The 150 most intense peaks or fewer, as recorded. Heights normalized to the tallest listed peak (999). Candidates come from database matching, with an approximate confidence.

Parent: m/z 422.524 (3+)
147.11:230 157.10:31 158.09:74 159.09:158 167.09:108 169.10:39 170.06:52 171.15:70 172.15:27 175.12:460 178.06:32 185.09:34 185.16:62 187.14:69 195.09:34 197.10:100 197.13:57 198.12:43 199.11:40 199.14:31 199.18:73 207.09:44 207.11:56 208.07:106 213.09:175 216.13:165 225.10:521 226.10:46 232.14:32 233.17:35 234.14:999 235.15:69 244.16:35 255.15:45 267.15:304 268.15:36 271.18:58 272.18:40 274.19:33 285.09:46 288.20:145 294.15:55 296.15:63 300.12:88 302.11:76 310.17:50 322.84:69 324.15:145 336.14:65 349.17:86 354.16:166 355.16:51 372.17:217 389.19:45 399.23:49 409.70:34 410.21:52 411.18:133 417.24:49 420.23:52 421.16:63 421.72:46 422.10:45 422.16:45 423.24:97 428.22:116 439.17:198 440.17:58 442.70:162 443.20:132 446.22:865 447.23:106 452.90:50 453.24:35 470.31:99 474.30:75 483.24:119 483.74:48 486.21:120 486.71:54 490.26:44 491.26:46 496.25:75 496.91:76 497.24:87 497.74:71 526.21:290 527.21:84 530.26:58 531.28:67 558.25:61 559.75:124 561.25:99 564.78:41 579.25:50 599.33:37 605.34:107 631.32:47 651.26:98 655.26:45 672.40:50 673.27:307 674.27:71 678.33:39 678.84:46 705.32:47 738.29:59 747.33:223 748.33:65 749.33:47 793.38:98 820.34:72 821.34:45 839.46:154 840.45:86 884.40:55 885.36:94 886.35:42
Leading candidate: FFSHWDPDSK 99%
Modified residues: none
Chemical formula: C60H76N14O17
Monoisotopic mass: 1264.5513 Da
Observed mass: 1264.550 Da
Order taken from the database: none
Fragment annotation:
* 147.11 = y1
* 159.09 = immonium W
* 216.13 = y2-18
* 234.14 = y2
* 235.15 = y2 iso1
* 267.15 = a2
* 268.15 = a2 iso1
* 300.12 = internal-PDS
* 349.17 = y3
* 354.16 = internal-FSH-18
* 355.16 = internal-FSH-18 iso1
* 372.17 = internal-FSH
* 411.18 = internal-SHW
* 428.22 = y4-18
* 439.17 = internal-HWD
* 440.17 = internal-HWD iso1
* 442.70 = y7^2+
* 443.20 = y7^2+ iso1
* 446.22 = y4
* 447.23 = y4 iso1
* 486.21 = y8^2+
* 486.71 = y8^2+ iso1
* 526.21 = internal-SHWD
* 527.21 = internal-SHWD iso1
* 558.25 = internal-FSHW
* 559.75 = y9^2+
* 561.25 = y5
* 705.32 = b5
* 747.33 = y6
* 748.33 = y6 iso1
* 749.33 = y6 iso2
* 820.34 = b6
* 821.34 = b6 iso1
* 884.40 = y7

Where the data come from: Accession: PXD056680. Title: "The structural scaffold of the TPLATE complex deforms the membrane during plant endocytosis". The sample analysed here came from Arabidopsis thaliana. Peptides were generated by digestion with trypsin.